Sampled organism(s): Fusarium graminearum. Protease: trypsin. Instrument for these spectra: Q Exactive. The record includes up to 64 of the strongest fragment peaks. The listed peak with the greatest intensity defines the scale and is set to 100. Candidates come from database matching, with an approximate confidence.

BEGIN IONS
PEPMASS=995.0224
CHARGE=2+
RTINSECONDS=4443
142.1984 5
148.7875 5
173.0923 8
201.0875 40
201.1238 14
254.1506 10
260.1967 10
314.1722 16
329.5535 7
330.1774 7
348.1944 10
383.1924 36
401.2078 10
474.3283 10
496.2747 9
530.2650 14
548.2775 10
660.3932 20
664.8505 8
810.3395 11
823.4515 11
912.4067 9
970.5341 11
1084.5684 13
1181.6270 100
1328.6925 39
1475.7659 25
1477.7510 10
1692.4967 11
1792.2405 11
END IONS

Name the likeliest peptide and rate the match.
  AELSLFFPNFYGETLLK, near certain

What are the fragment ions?
173.0923 -> a2, 201.0875 -> b2, 201.1238 -> int(LS), 260.1967 -> y2, 314.1722 -> b3, 348.1944 -> int(SLF), 383.1924 -> b4-H2O, 401.2078 -> b4, 474.3283 -> y4, 496.2747 -> b5-H2O, 660.3932 -> y6, 664.8505 -> y11++, 823.4515 -> y7, 970.5341 -> y8, 1084.5684 -> y9, 1181.6270 -> y10, 1328.6925 -> y11, 1475.7659 -> y12

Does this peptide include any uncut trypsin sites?
No, none.